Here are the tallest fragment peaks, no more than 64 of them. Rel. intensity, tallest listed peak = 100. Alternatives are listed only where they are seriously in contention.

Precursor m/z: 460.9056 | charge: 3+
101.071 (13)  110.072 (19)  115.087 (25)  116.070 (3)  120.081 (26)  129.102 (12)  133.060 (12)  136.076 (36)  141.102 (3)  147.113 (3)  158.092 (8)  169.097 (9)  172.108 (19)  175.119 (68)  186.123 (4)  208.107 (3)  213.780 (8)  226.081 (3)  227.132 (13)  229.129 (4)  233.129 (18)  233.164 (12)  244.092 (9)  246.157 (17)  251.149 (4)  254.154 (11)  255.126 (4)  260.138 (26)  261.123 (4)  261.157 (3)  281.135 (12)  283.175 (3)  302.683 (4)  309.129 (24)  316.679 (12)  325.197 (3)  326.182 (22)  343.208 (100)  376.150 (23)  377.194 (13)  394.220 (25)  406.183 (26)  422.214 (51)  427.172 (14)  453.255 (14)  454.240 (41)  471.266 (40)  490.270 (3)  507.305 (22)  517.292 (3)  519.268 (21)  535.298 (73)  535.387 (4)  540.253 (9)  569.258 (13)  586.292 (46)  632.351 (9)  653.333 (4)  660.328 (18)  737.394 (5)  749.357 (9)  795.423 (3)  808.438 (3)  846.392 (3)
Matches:
1. GGGHILPYDQPAR (99%)
PTMs: none | Monoisotopic mass: 1379.6946 Da | Precursor mass error: +0.3 ppm | From protein: Carboxypeptidase (DPMN_057838, A0A9D4C0Z6) | Protein positions: 450-462 | Species: Dreissena polymorpha
Peak assignments: y1 at 175.119 | y2 at 246.157 | y3 at 343.208 | y3^2 at 172.108 | y4 at 471.266 | y5 at 586.292 | y6 at 749.357 | b4 at 309.129 | b5 at 422.214 | b6 at 535.298 | b7 at 632.351 | b7^2 at 316.679 | y1-NH3 at 158.092 | y2-NH3 at 229.129 | y3-H2O at 325.197 | y3-NH3 at 326.182 | y4-H2O at 453.255 | y4-NH3 at 454.240 | y12-H2O^2 at 653.333 | b6-H2O at 517.292 | a4 at 281.135 | a5 at 394.220 | a6 at 507.305 | internal PA-CO at 141.102 | internal PA at 169.097 | internal PY-CO at 233.129 | internal DQ at 244.092 | internal HI at 251.149 | internal PY at 261.123 | internal PYD at 376.150 | immonium Q at 101.071 | immonium H at 110.072 | immonium Y at 136.076

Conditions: Species sampled: Dreissena polymorpha. Digestion: trypsin. The peptides were measured on Q Exactive.